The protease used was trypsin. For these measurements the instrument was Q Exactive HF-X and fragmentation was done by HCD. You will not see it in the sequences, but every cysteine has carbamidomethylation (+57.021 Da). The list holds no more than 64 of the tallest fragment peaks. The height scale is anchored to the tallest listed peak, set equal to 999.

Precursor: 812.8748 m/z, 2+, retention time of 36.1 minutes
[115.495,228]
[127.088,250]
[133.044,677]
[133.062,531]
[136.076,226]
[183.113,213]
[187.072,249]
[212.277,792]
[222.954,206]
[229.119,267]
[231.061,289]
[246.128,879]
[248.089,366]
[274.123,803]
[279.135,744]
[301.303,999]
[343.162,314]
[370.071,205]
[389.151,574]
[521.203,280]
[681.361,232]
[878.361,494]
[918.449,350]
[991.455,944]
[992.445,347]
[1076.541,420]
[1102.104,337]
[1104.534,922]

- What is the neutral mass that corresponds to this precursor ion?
  Evaluating 2 × (m/z − 1.00728) gives 1623.735 Da.

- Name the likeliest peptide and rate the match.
  ADRDQYELLCLDN
How sure: almost certain

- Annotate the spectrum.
  y1 +N	133.062
y2 +D	248.089
y4 +CL	521.203
b2 +AD	187.072
b7	878.361
b8 +L	991.455
b9 +L	1104.534
y2-17	231.061
y3-18	343.162
a9	1076.541
internal CLD	389.151
imm C(cam)	133.044
imm Y	136.076

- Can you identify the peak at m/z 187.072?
  m/z 187.072, ion b2, the first 2 residues (AD), charge 1+.